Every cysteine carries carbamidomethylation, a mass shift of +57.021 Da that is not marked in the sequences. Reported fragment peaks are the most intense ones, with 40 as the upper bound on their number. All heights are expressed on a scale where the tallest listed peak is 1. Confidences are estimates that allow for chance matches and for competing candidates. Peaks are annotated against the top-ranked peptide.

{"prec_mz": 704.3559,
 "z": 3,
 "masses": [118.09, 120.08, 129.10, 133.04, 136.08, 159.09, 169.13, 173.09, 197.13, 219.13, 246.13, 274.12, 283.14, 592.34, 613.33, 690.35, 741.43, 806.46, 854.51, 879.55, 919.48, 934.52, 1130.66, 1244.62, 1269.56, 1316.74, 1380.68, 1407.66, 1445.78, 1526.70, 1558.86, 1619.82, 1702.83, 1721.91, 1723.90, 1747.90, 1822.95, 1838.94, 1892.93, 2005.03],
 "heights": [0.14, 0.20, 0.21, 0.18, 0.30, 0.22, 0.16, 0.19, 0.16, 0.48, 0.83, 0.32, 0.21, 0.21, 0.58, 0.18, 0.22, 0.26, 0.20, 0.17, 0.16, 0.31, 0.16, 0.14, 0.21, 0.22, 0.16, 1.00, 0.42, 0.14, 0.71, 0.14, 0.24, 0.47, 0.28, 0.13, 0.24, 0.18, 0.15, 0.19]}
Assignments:
- y1, 118.09
- y2, 219.13
- b2, 274.12
- b10, 1269.56
- b12, 1526.70
- b16, 1892.93
- a1, 133.04
- a2, 246.13
Plausible peptides:
#1 CLMDQLHEELKEPVVATV (prob. 80%)

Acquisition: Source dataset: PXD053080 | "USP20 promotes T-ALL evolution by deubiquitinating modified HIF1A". The sample derives from Homo sapiens. The sample: material: cell lysate immunoprecipitate; genotype: USP20-Flag overexpression; treatment: anti-Flag (USP20-Flag) pull-down. Cleaved with trypsin. Instrument for these spectra: Orbitrap Exploris 480. Processing: isotope clusters collapsed and converted to charge 1; other peaks left as measured.